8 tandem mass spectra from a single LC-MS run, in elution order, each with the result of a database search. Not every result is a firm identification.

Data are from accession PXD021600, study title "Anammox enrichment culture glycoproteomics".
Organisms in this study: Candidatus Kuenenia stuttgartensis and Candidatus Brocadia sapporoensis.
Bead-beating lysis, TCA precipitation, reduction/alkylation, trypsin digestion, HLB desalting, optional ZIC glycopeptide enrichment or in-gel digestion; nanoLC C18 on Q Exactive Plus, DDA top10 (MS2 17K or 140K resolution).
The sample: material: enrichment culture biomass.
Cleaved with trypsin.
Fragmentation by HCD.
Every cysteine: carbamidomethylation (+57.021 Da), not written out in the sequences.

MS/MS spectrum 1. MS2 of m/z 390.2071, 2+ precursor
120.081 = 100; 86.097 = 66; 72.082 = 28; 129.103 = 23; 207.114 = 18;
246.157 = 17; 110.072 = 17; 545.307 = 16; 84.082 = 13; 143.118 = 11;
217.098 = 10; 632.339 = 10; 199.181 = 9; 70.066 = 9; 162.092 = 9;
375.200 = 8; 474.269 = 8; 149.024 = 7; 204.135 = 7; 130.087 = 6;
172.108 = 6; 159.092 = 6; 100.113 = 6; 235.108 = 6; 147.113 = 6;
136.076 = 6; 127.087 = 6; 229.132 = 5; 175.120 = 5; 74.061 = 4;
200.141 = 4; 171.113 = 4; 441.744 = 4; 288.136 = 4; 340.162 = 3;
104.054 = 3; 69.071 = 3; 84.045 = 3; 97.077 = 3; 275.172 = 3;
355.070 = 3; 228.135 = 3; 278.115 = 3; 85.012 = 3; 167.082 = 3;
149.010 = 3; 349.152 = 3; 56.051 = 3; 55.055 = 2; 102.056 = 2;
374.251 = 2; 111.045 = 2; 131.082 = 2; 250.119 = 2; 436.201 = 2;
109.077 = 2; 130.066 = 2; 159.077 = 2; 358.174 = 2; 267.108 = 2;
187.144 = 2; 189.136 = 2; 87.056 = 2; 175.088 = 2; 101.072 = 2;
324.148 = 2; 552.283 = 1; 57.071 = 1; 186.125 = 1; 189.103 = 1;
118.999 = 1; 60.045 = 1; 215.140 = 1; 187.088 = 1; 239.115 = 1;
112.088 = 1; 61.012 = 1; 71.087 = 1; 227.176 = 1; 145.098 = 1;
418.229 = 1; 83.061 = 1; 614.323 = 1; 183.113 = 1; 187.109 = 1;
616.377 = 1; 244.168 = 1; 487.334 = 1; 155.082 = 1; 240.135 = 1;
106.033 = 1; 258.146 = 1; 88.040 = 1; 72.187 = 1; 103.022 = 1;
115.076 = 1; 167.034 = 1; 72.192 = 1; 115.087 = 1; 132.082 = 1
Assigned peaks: 60.045 -> immonium S, 72.082 -> immonium V, 84.045 -> immonium E-H2O, 102.056 -> immonium E, 120.081 -> immonium F, 131.082 -> internal SA-CO, 143.118 -> internal AV-CO, 159.077 -> internal SA, 171.113 -> internal AV, 172.108 -> y1-NH3, 189.136 -> y1, 207.114 -> a2, 217.098 -> b2-H2O, 229.132 -> y2-NH3, 235.108 -> b2, 240.135 -> internal SAV-H2O, 246.157 -> y2, 258.146 -> internal SAV, 288.136 -> b3-H2O, 358.174 -> y3-NH3, 375.200 -> y3, 474.269 -> y4, 545.307 -> y5, 614.323 -> y6-H2O, 632.339 -> y6
Call: FSAVEGR(+14.02)
Confidence in the match: fairly confident

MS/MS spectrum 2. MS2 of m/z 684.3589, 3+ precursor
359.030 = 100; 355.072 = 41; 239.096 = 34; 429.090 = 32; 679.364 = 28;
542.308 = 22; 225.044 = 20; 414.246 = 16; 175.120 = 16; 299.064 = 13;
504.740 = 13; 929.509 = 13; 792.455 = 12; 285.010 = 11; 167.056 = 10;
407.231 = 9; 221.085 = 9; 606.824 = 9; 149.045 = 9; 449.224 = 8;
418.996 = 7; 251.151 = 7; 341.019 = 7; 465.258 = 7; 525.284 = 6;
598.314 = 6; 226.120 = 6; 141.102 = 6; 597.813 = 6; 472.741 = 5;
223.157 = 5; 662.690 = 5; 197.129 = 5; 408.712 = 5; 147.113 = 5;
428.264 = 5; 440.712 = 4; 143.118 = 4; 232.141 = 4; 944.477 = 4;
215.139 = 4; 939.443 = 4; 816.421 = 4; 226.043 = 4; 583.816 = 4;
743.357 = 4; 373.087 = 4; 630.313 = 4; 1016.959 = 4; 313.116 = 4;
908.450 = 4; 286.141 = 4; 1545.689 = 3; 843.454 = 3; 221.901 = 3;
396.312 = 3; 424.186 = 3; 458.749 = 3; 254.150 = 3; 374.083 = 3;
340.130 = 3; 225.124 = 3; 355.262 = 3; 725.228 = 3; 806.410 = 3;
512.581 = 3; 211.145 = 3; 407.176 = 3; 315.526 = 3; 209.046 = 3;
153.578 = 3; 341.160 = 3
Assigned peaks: 175.120 -> y1, 254.150 -> internal PGV, 286.141 -> internal VGE, 440.712 -> b8^2, 465.258 -> y8^2, 504.740 -> b9^2, 525.284 -> y5-NH3, 542.308 -> y5, 662.690 -> parent-CH4SO^3, 679.364 -> y6, 743.357 -> b7, 792.455 -> y7, 816.421 -> y15-H2O^2, 929.509 -> y8, 944.477 -> b9-CH4SO
Call: RM(+15.99)PGVGEHQIHIHPQAAR with an M+1 precursor
Confidence in the match: leaning
Competing matches: RMP(+15.99)GVGEHQIHIHPQAAR with an M+1 precursor (doubtful)
The site of the modification is ambiguous.

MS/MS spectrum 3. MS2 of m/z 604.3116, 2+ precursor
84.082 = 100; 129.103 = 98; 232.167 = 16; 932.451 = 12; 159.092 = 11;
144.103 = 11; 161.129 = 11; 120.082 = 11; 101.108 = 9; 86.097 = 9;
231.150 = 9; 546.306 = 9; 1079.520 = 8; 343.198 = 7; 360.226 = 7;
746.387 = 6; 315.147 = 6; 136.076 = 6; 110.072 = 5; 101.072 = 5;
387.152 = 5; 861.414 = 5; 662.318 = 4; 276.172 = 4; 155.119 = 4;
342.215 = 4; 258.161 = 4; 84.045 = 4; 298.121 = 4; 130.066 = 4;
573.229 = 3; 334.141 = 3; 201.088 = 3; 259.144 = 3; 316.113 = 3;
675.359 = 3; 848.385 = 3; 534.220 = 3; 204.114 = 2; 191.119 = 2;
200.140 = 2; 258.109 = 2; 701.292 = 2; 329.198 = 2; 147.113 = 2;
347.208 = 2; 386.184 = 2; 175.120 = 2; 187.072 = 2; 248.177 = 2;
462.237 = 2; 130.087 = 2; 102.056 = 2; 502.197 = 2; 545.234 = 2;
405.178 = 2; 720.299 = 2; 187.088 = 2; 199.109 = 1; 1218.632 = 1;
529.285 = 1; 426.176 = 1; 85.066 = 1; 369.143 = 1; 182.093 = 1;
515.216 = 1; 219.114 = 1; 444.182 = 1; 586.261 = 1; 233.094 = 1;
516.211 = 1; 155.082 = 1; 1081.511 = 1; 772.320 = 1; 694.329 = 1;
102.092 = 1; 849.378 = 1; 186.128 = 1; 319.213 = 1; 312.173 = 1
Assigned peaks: none made
Call: not identified

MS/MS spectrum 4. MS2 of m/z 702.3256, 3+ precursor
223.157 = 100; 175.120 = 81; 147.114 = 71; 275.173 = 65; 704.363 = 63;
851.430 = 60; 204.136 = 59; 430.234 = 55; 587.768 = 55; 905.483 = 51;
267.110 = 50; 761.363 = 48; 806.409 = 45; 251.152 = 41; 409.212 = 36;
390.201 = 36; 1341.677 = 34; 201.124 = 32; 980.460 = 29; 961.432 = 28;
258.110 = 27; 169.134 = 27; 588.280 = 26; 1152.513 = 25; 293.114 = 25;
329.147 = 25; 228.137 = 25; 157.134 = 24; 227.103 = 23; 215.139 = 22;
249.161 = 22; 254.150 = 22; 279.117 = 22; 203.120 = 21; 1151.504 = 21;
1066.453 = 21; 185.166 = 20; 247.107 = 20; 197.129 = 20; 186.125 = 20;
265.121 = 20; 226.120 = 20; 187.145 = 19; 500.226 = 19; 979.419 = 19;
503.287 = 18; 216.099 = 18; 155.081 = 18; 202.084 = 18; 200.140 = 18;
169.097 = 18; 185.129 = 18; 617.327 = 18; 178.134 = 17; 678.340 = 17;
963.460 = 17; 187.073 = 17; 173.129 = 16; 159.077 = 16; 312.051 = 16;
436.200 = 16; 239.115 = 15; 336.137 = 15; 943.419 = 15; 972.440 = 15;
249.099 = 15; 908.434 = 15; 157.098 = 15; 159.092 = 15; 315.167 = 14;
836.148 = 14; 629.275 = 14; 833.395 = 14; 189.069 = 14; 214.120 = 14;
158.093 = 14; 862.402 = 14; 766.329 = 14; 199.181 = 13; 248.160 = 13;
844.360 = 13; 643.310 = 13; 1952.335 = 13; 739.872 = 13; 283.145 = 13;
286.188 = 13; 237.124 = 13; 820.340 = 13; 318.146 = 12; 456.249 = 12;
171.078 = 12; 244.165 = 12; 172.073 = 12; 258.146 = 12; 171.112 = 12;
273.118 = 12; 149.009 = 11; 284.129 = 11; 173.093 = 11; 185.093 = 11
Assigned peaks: 147.114 -> y1, 186.125 -> y2-H2O, 204.136 -> y2, 226.120 -> b2-H2O, 227.103 -> b2-NH3, 258.146 -> y3-NH3, 275.173 -> y3, 283.145 -> b3-H2O, 284.129 -> b3-NH3, 315.167 -> internal SNL, 390.201 -> y4, 503.287 -> y5, 617.327 -> y6, 643.310 -> b7-H2O, 704.363 -> y7, 851.430 -> y8, 943.419 -> b10-H2O, 961.432 -> b10, 963.460 -> y9-NH3, 979.419 -> b19^2, 980.460 -> y9
Call: DKGTTGTNGEYEFSNLDAGK with an M+1 precursor
Confidence in the match: confident

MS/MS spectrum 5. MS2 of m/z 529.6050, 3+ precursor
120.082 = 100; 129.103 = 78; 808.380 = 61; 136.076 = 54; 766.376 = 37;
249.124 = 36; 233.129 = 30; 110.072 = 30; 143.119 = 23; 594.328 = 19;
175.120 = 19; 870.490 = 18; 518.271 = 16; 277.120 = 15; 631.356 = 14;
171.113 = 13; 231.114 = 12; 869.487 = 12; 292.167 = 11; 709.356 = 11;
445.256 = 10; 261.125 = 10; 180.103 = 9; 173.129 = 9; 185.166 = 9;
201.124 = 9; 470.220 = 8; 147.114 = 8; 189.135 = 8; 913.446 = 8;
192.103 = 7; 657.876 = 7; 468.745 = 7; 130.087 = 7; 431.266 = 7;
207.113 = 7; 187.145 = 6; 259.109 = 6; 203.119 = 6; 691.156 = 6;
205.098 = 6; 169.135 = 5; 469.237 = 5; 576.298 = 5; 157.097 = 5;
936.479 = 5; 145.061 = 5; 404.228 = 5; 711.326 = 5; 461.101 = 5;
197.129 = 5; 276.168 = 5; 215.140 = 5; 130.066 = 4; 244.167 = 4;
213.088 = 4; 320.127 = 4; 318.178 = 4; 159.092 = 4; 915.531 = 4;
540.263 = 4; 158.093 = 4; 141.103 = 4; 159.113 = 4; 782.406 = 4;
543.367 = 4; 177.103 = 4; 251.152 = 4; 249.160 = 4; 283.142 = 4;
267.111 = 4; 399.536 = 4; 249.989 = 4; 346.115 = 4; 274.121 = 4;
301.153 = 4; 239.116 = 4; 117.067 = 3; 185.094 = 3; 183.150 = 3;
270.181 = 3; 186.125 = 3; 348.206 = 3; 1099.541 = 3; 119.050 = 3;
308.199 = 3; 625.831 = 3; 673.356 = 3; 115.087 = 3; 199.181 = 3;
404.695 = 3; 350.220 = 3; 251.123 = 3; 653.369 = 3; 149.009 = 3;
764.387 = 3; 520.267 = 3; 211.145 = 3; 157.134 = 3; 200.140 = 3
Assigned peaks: 120.082 -> immonium F, 136.076 -> immonium Y, 158.093 -> y1-NH3, 175.120 -> y1, 249.124 -> a2, 259.109 -> b2-H2O, 277.120 -> b2, 399.536 -> y10^3, 404.695 -> y7^2, 468.745 -> y8^2, 540.263 -> y4, 711.326 -> y6, 808.380 -> y7, 936.479 -> y8, 1099.541 -> y9
Call: EFIPYKPGNAMYR with an M+1 precursor
Confidence in the match: confident

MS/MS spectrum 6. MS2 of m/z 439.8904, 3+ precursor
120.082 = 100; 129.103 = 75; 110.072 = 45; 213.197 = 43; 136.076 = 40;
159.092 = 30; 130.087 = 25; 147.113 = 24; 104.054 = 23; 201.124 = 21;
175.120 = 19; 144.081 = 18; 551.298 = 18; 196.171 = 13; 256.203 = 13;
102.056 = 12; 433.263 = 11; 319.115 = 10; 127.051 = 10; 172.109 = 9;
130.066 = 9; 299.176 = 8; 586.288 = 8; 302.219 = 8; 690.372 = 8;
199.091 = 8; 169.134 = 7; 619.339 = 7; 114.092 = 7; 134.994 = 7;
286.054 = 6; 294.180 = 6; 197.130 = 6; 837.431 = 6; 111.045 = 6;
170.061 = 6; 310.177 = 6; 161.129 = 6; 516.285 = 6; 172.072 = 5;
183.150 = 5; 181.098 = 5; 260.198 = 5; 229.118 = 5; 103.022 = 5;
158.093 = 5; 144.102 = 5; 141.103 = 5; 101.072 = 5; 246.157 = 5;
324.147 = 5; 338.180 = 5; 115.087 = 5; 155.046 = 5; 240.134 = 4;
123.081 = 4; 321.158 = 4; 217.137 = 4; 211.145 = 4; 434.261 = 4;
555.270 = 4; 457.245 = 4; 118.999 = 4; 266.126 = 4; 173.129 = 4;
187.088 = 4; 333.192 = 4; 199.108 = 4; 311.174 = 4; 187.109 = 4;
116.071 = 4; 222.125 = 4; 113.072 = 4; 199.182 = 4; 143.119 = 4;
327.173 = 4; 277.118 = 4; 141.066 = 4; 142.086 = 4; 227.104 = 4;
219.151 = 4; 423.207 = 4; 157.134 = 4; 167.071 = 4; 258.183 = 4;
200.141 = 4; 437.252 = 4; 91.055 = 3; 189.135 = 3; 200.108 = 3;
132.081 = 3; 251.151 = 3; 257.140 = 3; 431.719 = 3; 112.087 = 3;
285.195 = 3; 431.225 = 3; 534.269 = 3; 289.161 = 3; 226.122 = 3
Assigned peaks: 104.054 -> immonium M, 110.072 -> immonium H, 120.082 -> immonium F, 155.046 -> b2-NH3, 159.092 -> immonium W, 172.072 -> b2, 172.109 -> y1-NH3, 189.135 -> y1, 217.137 -> y3^2, 285.195 -> y2-NH3, 302.219 -> y2, 310.177 -> y4^2, 433.263 -> y3, 619.339 -> y4, 690.372 -> y5, 837.431 -> y6
Call: GNATHFAWMLR(+14.02)
Confidence in the match: tentative

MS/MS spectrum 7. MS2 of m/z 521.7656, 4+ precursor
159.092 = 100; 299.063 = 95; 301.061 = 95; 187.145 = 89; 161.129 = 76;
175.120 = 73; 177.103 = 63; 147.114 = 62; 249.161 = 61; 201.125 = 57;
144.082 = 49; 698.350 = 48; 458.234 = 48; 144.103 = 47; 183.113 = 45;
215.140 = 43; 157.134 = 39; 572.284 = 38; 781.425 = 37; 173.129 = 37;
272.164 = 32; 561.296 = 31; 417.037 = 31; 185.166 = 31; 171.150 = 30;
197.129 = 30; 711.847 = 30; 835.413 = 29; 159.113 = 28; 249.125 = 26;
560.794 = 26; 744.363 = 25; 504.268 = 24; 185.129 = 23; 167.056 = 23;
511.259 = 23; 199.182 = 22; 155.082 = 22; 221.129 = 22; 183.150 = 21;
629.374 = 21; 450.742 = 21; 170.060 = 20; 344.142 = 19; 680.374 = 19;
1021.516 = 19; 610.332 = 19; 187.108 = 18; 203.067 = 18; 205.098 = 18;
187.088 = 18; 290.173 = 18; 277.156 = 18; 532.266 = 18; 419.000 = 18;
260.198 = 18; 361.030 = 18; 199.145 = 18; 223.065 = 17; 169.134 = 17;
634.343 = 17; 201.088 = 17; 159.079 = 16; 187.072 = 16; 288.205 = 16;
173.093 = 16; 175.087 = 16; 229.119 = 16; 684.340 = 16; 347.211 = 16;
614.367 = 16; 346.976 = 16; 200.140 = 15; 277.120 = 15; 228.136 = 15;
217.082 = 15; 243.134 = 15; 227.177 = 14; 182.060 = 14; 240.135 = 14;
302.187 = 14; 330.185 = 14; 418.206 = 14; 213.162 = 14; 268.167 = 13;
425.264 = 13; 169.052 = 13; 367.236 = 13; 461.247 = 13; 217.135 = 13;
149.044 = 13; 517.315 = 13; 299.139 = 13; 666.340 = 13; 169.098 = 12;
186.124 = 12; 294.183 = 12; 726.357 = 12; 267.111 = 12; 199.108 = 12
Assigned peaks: 147.114 -> y1, 249.161 -> a2, 272.164 -> y2-H2O, 277.156 -> b2, 290.173 -> y2, 418.206 -> y7^2, 511.259 -> y9^2, 532.266 -> b15^3, 560.794 -> y10^2, 561.296 -> y5, 610.332 -> y11^2, 698.350 -> y6, 835.413 -> y7, 1021.516 -> y9
Call: YLSDAESVVVSVHHAAEE(+14.02)K
Confidence in the match: leaning
Competing matches: YLSDAESVVVSVHHAAEEK(+14.02) (doubtful)
The site of the modification is ambiguous.

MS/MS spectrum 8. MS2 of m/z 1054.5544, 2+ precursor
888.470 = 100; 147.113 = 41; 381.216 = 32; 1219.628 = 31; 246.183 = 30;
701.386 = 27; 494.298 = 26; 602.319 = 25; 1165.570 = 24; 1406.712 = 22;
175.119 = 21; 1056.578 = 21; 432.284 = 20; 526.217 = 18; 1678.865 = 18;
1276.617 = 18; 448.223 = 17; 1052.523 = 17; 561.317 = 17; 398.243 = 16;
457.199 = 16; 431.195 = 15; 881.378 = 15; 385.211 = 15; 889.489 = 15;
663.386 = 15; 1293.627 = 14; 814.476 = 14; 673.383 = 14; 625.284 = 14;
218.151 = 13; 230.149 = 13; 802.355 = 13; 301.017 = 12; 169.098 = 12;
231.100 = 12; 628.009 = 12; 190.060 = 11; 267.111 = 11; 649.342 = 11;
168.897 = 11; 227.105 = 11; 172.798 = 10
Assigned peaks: 147.113 -> y1, 227.105 -> internal PE, 230.149 -> b2, 231.100 -> internal ET, 246.183 -> y2, 385.211 -> internal IGDV, 432.284 -> y4, 561.317 -> y5, 602.319 -> b6, 701.386 -> b7, 814.476 -> b8, 888.470 -> y8, 1056.578 -> b10, 1165.570 -> y10, 1219.628 -> b11, 1276.617 -> y11-NH3, 1293.627 -> y11, 1406.712 -> y12
Call: KTSIGDVIQNYPETESVVK with an M+1 precursor
Confidence in the match: confident